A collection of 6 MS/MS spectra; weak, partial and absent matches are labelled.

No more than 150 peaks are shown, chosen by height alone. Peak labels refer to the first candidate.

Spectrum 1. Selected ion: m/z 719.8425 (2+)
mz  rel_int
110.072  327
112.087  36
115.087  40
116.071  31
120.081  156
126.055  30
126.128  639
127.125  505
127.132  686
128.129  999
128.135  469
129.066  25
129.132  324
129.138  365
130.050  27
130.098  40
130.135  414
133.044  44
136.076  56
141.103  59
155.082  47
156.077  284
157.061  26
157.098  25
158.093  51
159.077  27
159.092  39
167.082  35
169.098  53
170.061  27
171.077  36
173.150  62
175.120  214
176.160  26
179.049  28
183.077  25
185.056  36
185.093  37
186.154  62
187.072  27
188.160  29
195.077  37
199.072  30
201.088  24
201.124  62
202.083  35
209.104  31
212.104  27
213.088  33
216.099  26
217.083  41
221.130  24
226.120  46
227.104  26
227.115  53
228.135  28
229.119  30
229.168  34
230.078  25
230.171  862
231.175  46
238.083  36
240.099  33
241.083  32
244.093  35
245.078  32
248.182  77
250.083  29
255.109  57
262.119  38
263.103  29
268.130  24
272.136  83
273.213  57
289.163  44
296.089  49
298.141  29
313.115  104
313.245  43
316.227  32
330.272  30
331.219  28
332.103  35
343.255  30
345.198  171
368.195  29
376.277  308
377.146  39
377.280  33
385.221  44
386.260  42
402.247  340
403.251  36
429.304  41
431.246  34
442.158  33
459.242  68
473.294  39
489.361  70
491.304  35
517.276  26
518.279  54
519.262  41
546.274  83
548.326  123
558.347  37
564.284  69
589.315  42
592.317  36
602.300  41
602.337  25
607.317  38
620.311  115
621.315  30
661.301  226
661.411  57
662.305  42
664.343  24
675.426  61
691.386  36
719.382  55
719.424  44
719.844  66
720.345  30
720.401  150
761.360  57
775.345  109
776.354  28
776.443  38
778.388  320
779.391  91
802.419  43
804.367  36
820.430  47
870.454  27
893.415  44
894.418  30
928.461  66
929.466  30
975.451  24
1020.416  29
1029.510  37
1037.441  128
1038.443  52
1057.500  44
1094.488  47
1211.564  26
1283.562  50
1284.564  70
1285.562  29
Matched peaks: y1 = 175.12 | y2 = 289.16 | y3 = 402.25 | y4 = 517.28 | y5 = 664.34 | y6 = 778.39 | y7 = 893.42 | y9 = 1094.49 | b1 = 345.20 | b2 = 459.24 | b3 = 546.27 | b4 = 661.30 | b5 = 775.35 | b7 = 1037.44 | y1-NH3 = 158.09 | y2-NH3 = 272.14 | y3-NH3 = 385.22 | y6-NH3 = 761.36 | b7-NH3 = 1020.42 | a2 = 431.25 | a3 = 518.28 | precursor++ = 719.84 | internal-N[Deamidated]NF = 377.15 | Imm-R-NH3 = 112.09 | Imm-F = 120.08 | cleaved tag = 230.17 | reporter ion = 126.13 | reporter ion = 127.13 | reporter ion = 127.13 | reporter ion = 128.13 | reporter ion = 128.14 | reporter ion = 129.13 | reporter ion = 129.14 | reporter ion = 130.14 | cleaved tag iso1 = 231.18 | y3 iso1 = 403.25 | b4 iso1 = 662.31 | precursor++ iso1 = 720.35 | b5 iso1 = 776.35 | y6 iso1 = 779.39 | y7 iso1 = 894.42 | b7 iso1 = 1038.44
Candidates:
#1 [TMT6plex]-N[Deamidated]NSN[Deamidated]NFDLNR, 99%
Mods: a TMT 6/10/11-plex tag on the N-terminus, deamidation on N1 and deamidation on N4; Calculated mass: 1437.6687 Da

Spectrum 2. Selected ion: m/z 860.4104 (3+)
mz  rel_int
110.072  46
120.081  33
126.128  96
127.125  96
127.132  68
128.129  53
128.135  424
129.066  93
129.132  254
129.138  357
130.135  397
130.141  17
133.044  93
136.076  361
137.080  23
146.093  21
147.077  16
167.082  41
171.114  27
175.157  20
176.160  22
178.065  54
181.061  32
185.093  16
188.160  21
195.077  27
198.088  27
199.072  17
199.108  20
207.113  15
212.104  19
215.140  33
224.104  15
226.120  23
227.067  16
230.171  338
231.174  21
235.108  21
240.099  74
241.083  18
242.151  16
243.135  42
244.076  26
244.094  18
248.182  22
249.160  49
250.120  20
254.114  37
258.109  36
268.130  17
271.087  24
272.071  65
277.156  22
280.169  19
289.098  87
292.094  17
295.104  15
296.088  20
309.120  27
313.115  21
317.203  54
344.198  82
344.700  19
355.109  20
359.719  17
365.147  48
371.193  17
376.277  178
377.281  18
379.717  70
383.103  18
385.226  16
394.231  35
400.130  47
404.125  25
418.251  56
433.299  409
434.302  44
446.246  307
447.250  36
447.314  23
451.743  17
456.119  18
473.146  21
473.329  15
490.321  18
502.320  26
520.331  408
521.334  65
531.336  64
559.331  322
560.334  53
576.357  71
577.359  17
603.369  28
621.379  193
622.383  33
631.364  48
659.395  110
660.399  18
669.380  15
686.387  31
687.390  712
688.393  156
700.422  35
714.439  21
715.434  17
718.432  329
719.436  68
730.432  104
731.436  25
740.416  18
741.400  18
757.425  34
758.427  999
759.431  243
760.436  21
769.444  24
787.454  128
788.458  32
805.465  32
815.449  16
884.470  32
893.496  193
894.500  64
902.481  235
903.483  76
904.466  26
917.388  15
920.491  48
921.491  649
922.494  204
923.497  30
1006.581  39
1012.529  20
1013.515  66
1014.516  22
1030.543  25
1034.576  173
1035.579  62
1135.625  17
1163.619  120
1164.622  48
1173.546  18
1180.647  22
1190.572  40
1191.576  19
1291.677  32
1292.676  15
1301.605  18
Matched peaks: y1 = 376.28 | y2 = 433.30 | y3 = 520.33 | y4 = 621.38 | y5 = 718.43 | y5++ = 359.72 | b1 = 317.20 | b2 = 446.25 | b3 = 559.33 | b4 = 687.39 | b5 = 758.43 | b6 = 921.49 | b7 = 1034.58 | b8 = 1163.62 | b9 = 1291.68 | y3-H2O = 502.32 | y4-H2O = 603.37 | y5-H2O = 700.42 | y6-H3PO4 = 787.45 | y6-H3PO4++ = 394.23 | y7-H3PO4 = 902.48 | y7-H3PO4++ = 451.74 | y8-H3PO4 = 1030.54 | y9-H3PO4 = 1190.57 | b4-H2O = 669.38 | b5-H2O = 740.42 | b5-NH3 = 741.40 | b6-NH3 = 904.47 | a2 = 418.25 | a3 = 531.34 | a4 = 659.40 | a5 = 730.43 | a6 = 893.50 | a7 = 1006.58 | a8 = 1135.63 | internal-PT-CO = 171.11 | internal-PT = 199.11 | internal-AY-CO = 207.11 | internal-EL-CO = 215.14 | internal-AY = 235.11 | internal-EQ-H2O = 240.10 | internal-LQ = 242.15 | internal-EL = 243.14 | internal-QD = 244.09 | internal-YI-CO = 249.16 | internal-EQ = 258.11 | internal-YI = 277.16 | internal-QC[Carbamidomethyl] = 289.10 | internal-ELQ = 371.19 | internal-C[Carbamidomethyl]QD = 404.13 | Imm-C(cam) = 133.04 | Imm-Y = 136.08 | cleaved tag = 230.17 | reporter ion = 126.13 | reporter ion = 127.13 | reporter ion = 127.13 | reporter ion = 128.13 | reporter ion = 128.14 | reporter ion = 129.13 | reporter ion = 129.14 | reporter ion = 130.14 | reporter ion = 130.14 | Imm-Y iso1 = 137.08 | cleaved tag iso1 = 231.17 | y1 iso1 = 377.28 | y2 iso1 = 434.30 | b2 iso1 = 447.25 | y3 iso1 = 521.33 | b3 iso1 = 560.33 | y4 iso1 = 622.38 | a4 iso1 = 660.40 | b4 iso1 = 688.39 | y5 iso1 = 719.44 | a5 iso1 = 731.44 | b5 iso1 = 759.43 | b5 iso2 = 760.44 | y6-H3PO4 iso1 = 788.46 | a6 iso1 = 894.50 | y7-H3PO4 iso1 = 903.48 | b6 iso1 = 922.49 | b6 iso2 = 923.50 | b7 iso1 = 1035.58 | b8 iso1 = 1164.62 | y9-H3PO4 iso1 = 1191.58 | b9 iso1 = 1292.68
Candidates:
#1 [TMT6plex]-SELQAYIEQC[Carbamidomethyl]QDS[Phospho]PTSGK[TMT6plex], 99%
Mods: a TMT 6/10/11-plex tag on the N-terminus, carbamidomethylation on C10, phosphorylation on S13 and a TMT 6/10/11-plex tag on K18; Calculated mass: 2578.2028 Da

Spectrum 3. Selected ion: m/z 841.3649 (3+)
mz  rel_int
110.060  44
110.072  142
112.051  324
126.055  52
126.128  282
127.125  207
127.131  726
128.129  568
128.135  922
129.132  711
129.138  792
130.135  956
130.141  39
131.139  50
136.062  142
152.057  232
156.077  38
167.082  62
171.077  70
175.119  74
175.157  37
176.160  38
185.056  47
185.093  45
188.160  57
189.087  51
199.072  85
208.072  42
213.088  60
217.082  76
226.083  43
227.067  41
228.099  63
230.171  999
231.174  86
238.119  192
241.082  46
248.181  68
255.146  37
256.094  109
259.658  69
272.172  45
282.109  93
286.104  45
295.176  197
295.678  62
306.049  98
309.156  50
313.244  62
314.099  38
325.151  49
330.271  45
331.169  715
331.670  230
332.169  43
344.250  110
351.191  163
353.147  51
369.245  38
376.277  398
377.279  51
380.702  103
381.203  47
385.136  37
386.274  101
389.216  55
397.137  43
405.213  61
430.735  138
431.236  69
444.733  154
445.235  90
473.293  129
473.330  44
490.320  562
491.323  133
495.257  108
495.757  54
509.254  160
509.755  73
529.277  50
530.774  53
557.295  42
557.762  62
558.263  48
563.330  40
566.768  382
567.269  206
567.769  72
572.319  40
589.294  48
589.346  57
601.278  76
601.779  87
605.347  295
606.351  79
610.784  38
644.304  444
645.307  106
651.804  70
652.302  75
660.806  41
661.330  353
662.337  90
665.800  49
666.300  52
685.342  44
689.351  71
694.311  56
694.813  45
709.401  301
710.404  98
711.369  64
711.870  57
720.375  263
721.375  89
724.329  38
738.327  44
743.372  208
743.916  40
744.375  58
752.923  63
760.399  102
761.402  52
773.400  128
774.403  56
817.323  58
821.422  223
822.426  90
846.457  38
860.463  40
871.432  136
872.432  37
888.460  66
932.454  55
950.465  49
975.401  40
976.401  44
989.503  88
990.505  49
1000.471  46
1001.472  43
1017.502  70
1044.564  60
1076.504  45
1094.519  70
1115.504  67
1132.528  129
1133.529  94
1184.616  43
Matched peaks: y1 = 376.28 | y2 = 490.32 | y3 = 605.35 | y4 = 720.38 | y5 = 821.42 | y6 = 950.47 | y8 = 1094.52 | b1 = 386.27 | b3 = 661.33 | b3++ = 331.17 | b4 = 760.40 | b4++ = 380.70 | b5 = 888.46 | b5++ = 444.73 | b6 = 1017.50 | b6++ = 509.25 | b7 = 1132.53 | b7++ = 566.77 | y2-NH3 = 473.29 | y6-H2O = 932.45 | y8-H2O = 1076.50 | b2-NH3 = 529.28 | b3-NH3 = 644.30 | b4-NH3 = 743.37 | b5-NH3 = 871.43 | b6-NH3 = 1000.47 | b7-NH3 = 1115.50 | b7-H2O++ = 557.76 | b8-H3PO4++ = 601.28 | b9-H3PO4++ = 665.80 | b10-H3PO4++ = 694.31 | a5 = 860.46 | a6 = 989.50 | internal-SE-CO = 189.09 | internal-SE-H2O = 199.07 | internal-SE = 217.08 | cleaved tag = 230.17 | reporter ion = 126.13 | reporter ion = 127.13 | reporter ion = 127.13 | reporter ion = 128.13 | reporter ion = 128.14 | reporter ion = 129.13 | reporter ion = 129.14 | reporter ion = 130.14 | reporter ion = 130.14 | reporter ion = 131.14 | cleaved tag iso1 = 231.17 | b3++ iso1 = 331.67 | b3++ iso2 = 332.17 | y1 iso1 = 377.28 | b4++ iso1 = 381.20 | b5++ iso1 = 445.24 | y2 iso1 = 491.32 | b6++ iso1 = 509.76 | b7-H2O++ iso1 = 558.26 | b7++ iso1 = 567.27 | b7++ iso2 = 567.77 | b8-H3PO4++ iso1 = 601.78 | y3 iso1 = 606.35 | b3-NH3 iso1 = 645.31 | b3 iso1 = 662.34 | b9-H3PO4++ iso1 = 666.30 | b10-H3PO4++ iso1 = 694.81 | y4 iso1 = 721.38 | b4-NH3 iso1 = 744.38 | b4 iso1 = 761.40 | y5 iso1 = 822.43 | b5-NH3 iso1 = 872.43 | a6 iso1 = 990.51 | b6-NH3 iso1 = 1001.47 | b7 iso1 = 1133.53
Candidates:
#1 [TMT6plex]-RC[Carbamidomethyl]DVQEDS[Phospho]EGSETDDNK[TMT6plex], 98%
Mods: a TMT 6/10/11-plex tag on the N-terminus, carbamidomethylation on C2, phosphorylation on S8 and a TMT 6/10/11-plex tag on K17; Calculated mass: 2521.0682 Da

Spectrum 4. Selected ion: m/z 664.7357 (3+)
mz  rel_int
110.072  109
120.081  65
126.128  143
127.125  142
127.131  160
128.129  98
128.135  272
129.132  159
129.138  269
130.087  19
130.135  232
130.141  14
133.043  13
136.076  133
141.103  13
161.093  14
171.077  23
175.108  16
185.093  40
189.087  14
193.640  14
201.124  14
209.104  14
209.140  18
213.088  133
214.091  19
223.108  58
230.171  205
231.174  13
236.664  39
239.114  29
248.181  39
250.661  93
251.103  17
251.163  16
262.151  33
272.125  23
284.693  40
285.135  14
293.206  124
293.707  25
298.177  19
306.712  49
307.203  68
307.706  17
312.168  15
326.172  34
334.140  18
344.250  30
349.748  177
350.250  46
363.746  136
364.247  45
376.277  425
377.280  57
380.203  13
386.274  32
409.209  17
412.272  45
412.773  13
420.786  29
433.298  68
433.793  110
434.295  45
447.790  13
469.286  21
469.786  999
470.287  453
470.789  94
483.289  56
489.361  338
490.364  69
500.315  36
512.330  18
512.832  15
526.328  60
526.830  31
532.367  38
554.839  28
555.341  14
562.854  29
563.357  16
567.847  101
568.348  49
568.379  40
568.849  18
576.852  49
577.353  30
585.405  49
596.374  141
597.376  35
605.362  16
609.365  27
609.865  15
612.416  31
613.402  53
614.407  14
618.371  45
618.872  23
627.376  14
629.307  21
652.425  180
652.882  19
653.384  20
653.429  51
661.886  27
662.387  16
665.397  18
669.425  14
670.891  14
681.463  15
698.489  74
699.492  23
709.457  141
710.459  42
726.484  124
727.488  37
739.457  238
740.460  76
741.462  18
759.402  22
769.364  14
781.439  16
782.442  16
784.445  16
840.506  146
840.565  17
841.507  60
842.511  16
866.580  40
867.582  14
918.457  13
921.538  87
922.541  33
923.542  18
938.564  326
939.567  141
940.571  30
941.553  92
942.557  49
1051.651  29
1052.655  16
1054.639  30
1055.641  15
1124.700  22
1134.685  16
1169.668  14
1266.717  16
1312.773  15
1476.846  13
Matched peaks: y1 = 376.28 | y2 = 489.36 | y3 = 652.43 | y4 = 739.46 | y5 = 840.51 | y6 = 941.55 | y7 = 1054.64 | y8 = 1169.67 | y9 = 1266.72 | b1 = 386.27 | b1++ = 193.64 | b2 = 500.32 | b2++ = 250.66 | b3 = 613.40 | b3++ = 307.20 | b4 = 726.48 | b4++ = 363.75 | b5++ = 412.27 | b6 = 938.56 | b6++ = 469.79 | b7 = 1051.65 | b7++ = 526.33 | b8++ = 576.85 | b9++ = 627.38 | b10++ = 670.89 | b2-NH3 = 483.29 | b3-NH3 = 596.37 | b4-NH3 = 709.46 | b6-NH3 = 921.54 | b8-H2O = 1134.69 | b8-H2O++ = 567.85 | b9-H2O++ = 618.37 | b10-H2O++ = 661.89 | a3 = 585.41 | a4 = 698.49 | internal-TS-CO = 161.09 | internal-TS-H2O = 171.08 | internal-PN[Deamidated]-CO = 185.09 | internal-TS = 189.09 | internal-PN[Deamidated] = 213.09 | internal-SY-CO = 223.11 | internal-SY = 251.10 | internal-LPN[Deamidated] = 326.17 | Imm-Y = 136.08 | cleaved tag = 230.17 | reporter ion = 126.13 | reporter ion = 127.13 | reporter ion = 127.13 | reporter ion = 128.13 | reporter ion = 128.14 | reporter ion = 129.13 | reporter ion = 129.14 | reporter ion = 130.14 | reporter ion = 130.14 | internal-PN[Deamidated] iso1 = 214.09 | cleaved tag iso1 = 231.17 | b2++ iso1 = 251.16 | b3++ iso1 = 307.71 | b4++ iso1 = 364.25 | y1 iso1 = 377.28 | b5++ iso1 = 412.77 | b6++ iso1 = 470.29 | b6++ iso2 = 470.79 | y2 iso1 = 490.36 | b7++ iso1 = 526.83 | b8-H2O++ iso1 = 568.35 | b8-H2O++ iso2 = 568.85 | b8++ iso1 = 577.35 | b3-NH3 iso1 = 597.38 | b3 iso1 = 614.41 | b9-H2O++ iso1 = 618.87 | y3 iso1 = 653.43 | b10-H2O++ iso1 = 662.39 | a4 iso1 = 699.49 | b4-NH3 iso1 = 710.46 | b4 iso1 = 727.49 | y4 iso1 = 740.46 | y4 iso2 = 741.46 | y5 iso1 = 841.51 | y5 iso2 = 842.51 | b6-NH3 iso1 = 922.54 | b6-NH3 iso2 = 923.54 | b6 iso1 = 939.57 | b6 iso2 = 940.57 | y6 iso1 = 942.56 | b7 iso1 = 1052.66 | y7 iso1 = 1055.64
Candidates:
#1 [TMT6plex]-RNILPN[Deamidated]ITTSYLK[TMT6plex], 99%
Mods: a TMT 6/10/11-plex tag on the N-terminus, deamidation on N6 and a TMT 6/10/11-plex tag on K13; Calculated mass: 1991.1821 Da

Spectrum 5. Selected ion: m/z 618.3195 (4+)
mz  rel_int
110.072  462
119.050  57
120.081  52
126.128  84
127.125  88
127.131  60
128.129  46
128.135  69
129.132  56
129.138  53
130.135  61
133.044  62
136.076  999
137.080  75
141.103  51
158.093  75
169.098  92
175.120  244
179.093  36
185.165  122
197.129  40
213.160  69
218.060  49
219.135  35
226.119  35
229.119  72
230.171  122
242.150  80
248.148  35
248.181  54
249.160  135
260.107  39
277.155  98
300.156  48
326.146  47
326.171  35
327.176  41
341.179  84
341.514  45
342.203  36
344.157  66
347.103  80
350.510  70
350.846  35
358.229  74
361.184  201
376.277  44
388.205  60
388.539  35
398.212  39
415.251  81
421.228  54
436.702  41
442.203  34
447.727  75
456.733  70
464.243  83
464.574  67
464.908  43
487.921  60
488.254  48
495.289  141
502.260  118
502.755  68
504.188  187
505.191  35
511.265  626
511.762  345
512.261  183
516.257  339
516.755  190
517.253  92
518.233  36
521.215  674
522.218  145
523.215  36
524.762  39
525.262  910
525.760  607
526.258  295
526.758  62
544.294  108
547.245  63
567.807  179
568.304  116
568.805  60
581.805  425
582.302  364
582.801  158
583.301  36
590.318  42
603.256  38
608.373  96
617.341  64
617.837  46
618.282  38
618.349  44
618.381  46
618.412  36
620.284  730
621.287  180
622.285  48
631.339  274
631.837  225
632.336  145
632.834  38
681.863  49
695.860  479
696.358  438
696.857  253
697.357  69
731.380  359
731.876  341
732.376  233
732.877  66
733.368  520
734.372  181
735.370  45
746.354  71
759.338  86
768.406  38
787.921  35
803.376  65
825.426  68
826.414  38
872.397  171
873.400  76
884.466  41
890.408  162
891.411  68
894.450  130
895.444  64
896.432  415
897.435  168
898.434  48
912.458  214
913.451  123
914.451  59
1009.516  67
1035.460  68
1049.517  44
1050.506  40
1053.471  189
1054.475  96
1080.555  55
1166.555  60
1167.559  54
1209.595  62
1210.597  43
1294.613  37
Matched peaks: y1 = 175.12 | y3 = 361.18 | y4 = 521.22 | y5 = 620.28 | y6 = 733.37 | y7 = 896.43 | y8 = 1009.52 | y9 = 1080.56 | y10 = 1209.60 | b1 = 358.23 | b2 = 495.29 | b2++ = 248.15 | b3 = 608.37 | b4 = 768.41 | b5 = 825.43 | b6 = 912.46 | b6++ = 456.73 | b7 = 1049.52 | b7++ = 525.26 | b7+++ = 350.51 | b8++ = 581.81 | b8+++ = 388.21 | b9++ = 631.34 | b9+++ = 421.23 | b10++ = 695.86 | b10+++ = 464.24 | b11++ = 731.38 | b11+++ = 487.92 | b12++ = 787.92 | y1-NH3 = 158.09 | y3-NH3 = 344.16 | y4-NH3 = 504.19 | y5-NH3 = 603.26 | b6-H2O = 894.45 | b6-H2O++ = 447.73 | b7-H2O++ = 516.26 | a6 = 884.47 | internal-LV-CO = 185.17 | internal-LV = 213.16 | internal-C[Carbamidomethyl]G = 218.06 | internal-VE = 229.12 | internal-LY-CO = 249.16 | internal-VC[Carbamidomethyl] = 260.11 | internal-LY = 277.16 | internal-VEA = 300.16 | internal-LVE = 342.20 | internal-C[Carbamidomethyl]GE = 347.10 | Imm-H = 110.07 | Imm-C(cam) = 133.04 | Imm-Y = 136.08 | cleaved tag = 230.17 | reporter ion = 126.13 | reporter ion = 127.13 | reporter ion = 127.13 | reporter ion = 128.13 | reporter ion = 128.14 | reporter ion = 129.13 | reporter ion = 129.14 | reporter ion = 130.14 | Imm-Y iso1 = 137.08 | b7+++ iso1 = 350.85 | b8+++ iso1 = 388.54 | b10+++ iso1 = 464.57 | b10+++ iso2 = 464.91 | b11+++ iso1 = 488.25 | y4-NH3 iso1 = 505.19 | b7-H2O++ iso1 = 516.76 | b7-H2O++ iso2 = 517.25 | y4 iso1 = 522.22 | y4 iso2 = 523.22 | b7++ iso1 = 525.76 | b7++ iso2 = 526.26 | b7++ iso3 = 526.76 | b8++ iso1 = 582.30 | b8++ iso2 = 582.80 | b8++ iso3 = 583.30 | y5 iso1 = 621.29 | y5 iso2 = 622.29 | b9++ iso1 = 631.84 | b9++ iso2 = 632.34 | b9++ iso3 = 632.83 | b10++ iso1 = 696.36 | b10++ iso2 = 696.86 | b10++ iso3 = 697.36 | b11++ iso1 = 731.88 | b11++ iso2 = 732.38 | b11++ iso3 = 732.88 | y6 iso1 = 734.37 | y6 iso2 = 735.37 | b6-H2O iso1 = 895.44 | y7 iso1 = 897.44 | y7 iso2 = 898.43 | b6 iso1 = 913.45 | b6 iso2 = 914.45 | b7 iso1 = 1050.51 | y10 iso1 = 1210.60
Candidates:
#1 [TMT6plex]-QHLC[Carbamidomethyl]GSHLVEALYLVC[Carbamidomethyl]GER, 99%
Mods: a TMT 6/10/11-plex tag on the N-terminus, carbamidomethylation on C4 and carbamidomethylation on C16; Calculated mass: 2469.2460 Da

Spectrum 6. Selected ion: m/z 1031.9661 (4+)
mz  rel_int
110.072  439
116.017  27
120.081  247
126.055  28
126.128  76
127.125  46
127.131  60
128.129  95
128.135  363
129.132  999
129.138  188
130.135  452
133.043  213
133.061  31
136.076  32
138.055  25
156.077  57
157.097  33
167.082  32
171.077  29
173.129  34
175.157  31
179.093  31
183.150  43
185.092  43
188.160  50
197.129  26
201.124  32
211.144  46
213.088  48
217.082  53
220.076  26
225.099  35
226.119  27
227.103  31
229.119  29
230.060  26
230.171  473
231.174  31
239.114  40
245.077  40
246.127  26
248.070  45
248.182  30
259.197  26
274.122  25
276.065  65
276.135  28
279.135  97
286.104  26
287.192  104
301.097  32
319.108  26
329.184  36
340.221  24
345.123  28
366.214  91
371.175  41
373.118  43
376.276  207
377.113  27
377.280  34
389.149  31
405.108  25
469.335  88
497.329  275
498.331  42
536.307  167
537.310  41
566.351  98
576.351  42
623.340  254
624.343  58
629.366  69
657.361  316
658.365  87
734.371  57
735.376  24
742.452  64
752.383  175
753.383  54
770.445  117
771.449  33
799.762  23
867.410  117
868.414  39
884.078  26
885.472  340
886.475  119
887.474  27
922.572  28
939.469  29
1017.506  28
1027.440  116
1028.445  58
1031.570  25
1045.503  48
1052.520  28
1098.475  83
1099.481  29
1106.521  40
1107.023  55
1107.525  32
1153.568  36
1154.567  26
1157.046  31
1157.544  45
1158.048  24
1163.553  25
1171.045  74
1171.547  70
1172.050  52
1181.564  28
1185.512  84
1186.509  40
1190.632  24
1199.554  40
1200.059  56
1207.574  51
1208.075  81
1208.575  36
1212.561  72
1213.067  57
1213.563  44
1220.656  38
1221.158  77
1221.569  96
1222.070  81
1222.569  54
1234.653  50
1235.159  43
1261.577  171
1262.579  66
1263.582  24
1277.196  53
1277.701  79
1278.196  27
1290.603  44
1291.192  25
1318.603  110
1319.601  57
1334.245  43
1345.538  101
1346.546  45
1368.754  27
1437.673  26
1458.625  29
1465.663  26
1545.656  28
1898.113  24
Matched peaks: y1 = 376.28 | y2 = 536.31 | y3 = 623.34 | y4 = 752.38 | y5 = 867.41 | y6 = 1027.44 | y7 = 1098.48 | y8 = 1185.51 | y9 = 1345.54 | y10 = 1458.63 | y11 = 1545.66 | b1 = 287.19 | b3 = 497.33 | b4 = 657.36 | b5 = 770.45 | b6 = 885.47 | b7 = 1045.50 | b9 = 1261.58 | b10 = 1318.60 | b11 = 1465.66 | b17++ = 1106.52 | b18++ = 1171.05 | b19++ = 1221.57 | y4-H2O = 734.37 | b19-H2O++ = 1212.56 | a1 = 259.20 | a3 = 469.34 | a4 = 629.37 | a5 = 742.45 | a7 = 1017.51 | a10 = 1290.60 | a11 = 1437.67 | internal-SL-CO = 173.13 | internal-PL-CO = 183.15 | internal-SL = 201.12 | internal-PL = 211.14 | internal-TD = 217.08 | internal-C[Carbamidomethyl]S-CO = 220.08 | internal-HS = 225.10 | internal-ID = 229.12 | internal-C[Carbamidomethyl]S-H2O = 230.06 | internal-TH = 239.11 | internal-N[Deamidated]E = 245.08 | internal-LC[Carbamidomethyl]-CO = 246.13 | internal-C[Carbamidomethyl]S = 248.07 | internal-LC[Carbamidomethyl] = 274.12 | internal-DC[Carbamidomethyl] = 276.07 | internal-C[Carbamidomethyl]SA-H2O = 301.10 | internal-C[Carbamidomethyl]SA = 319.11 | internal-SLQ = 329.18 | internal-PLC[Carbamidomethyl] = 371.18 | internal-DC[Carbamidomethyl]T = 377.11 | internal-C[Carbamidomethyl]ID = 389.15 | internal-C[Carbamidomethyl]DE = 405.11 | Imm-H = 110.07 | Imm-F = 120.08 | Imm-C(cam) = 133.04 | cleaved tag = 230.17 | reporter ion = 126.13 | reporter ion = 127.13 | reporter ion = 127.13 | reporter ion = 128.13 | reporter ion = 128.14 | reporter ion = 129.13 | reporter ion = 129.14 | reporter ion = 130.14 | cleaved tag iso1 = 231.17 | y1 iso1 = 377.28 | b3 iso1 = 498.33 | y2 iso1 = 537.31 | y3 iso1 = 624.34 | b4 iso1 = 658.37 | y4-H2O iso1 = 735.38 | y4 iso1 = 753.38 | b5 iso1 = 771.45 | y5 iso1 = 868.41 | b6 iso1 = 886.48 | b6 iso2 = 887.47 | y6 iso1 = 1028.45 | y7 iso1 = 1099.48 | b17++ iso1 = 1107.02 | b17++ iso2 = 1107.53 | b18++ iso1 = 1171.55 | b18++ iso2 = 1172.05 | y8 iso1 = 1186.51 | b19-H2O++ iso1 = 1213.07 | b19-H2O++ iso2 = 1213.56 | b19++ iso1 = 1222.07 | b19++ iso2 = 1222.57 | b9 iso1 = 1262.58 | b9 iso2 = 1263.58 | b10 iso1 = 1319.60 | y9 iso1 = 1346.55
Candidates:
#1 [TMT6plex]-GPLC[Carbamidomethyl]IDC[Carbamidomethyl]TDGFFSLQRN[Deamidated]ETHSIC[Carbamidomethyl]SAC[Carbamidomethyl]DESC[Carbamidomethyl]K[TMT6plex] with an M+1 precursor, 75%
#2 [TMT6plex]-GPLC[Carbamidomethyl]IDC[Carbamidomethyl]TDGFFSLQ[Deamidated]RNETHSIC[Carbamidomethyl]SAC[Carbamidomethyl]DESC[Carbamidomethyl]K[TMT6plex] with an M+1 precursor, 15%

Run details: Species sampled: Mus musculus.